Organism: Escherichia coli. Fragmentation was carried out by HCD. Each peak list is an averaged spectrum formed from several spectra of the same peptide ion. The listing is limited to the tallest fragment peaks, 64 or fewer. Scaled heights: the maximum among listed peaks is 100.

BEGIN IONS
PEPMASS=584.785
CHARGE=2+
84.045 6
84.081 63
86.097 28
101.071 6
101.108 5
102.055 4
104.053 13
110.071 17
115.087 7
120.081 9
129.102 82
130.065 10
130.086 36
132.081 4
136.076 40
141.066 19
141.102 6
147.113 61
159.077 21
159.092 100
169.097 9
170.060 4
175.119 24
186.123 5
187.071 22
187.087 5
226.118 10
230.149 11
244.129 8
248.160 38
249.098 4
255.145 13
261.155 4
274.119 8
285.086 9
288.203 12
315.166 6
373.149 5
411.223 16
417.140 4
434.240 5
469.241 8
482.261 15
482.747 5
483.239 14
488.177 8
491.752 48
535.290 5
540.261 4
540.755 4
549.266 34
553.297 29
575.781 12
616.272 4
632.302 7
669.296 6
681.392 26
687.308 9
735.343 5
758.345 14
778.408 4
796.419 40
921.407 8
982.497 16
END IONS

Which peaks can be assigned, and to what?
| m/z | ion |
|---|---|
| 147.113 | y1 |
| 248.160 | y2 |
| 411.223 | y3 |
| 482.261 | y4 |
| 553.297 | y5 |
| 681.392 | y6 |
| 796.419 | y7 |
| 982.497 | y8 |
| 491.752 | y8 2+ |
| 549.266 | y9 2+ |
| 187.071 | b2 |
| 373.149 | b3 |
| 488.177 | b4 |
| 616.272 | b5 |
| 687.308 | b6 |
| 758.345 | b7 |
| 921.407 | b8 |
| 129.102 | y1-H2O |
| 130.086 | y1-NH3 |
| 230.149 | y2-H2O |
| 535.290 | y5-H2O |
| 778.408 | y7-H2O |
| 482.747 | y8-H2O 2+ |
| 483.239 | y8-NH3 2+ |
| 540.261 | y9-H2O 2+ |
| 540.755 | y9-NH3 2+ |
| 669.296 | b6-H2O |
| 159.077 | a2 |
| 575.781 | p-H2O 2+ |
| 244.129 | int. DK |
| 315.166 | int. DKA |
| 417.140 | int. DWD |
| 434.240 | int. KAAY |
| 84.081 | Imm-K-NH3 |
| 101.108 | Imm-K |
| 136.076 | Imm-Y |
| 159.092 | Imm-W |

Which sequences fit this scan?
ADWDKAAYTK [99%]

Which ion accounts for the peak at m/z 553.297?
Peak m/z 553.297 -> y5: the last 5 residues (AAYTK), charge 1+.

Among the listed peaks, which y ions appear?
y1, y2, y3, y4, y5, y6, y7, y8 and y9.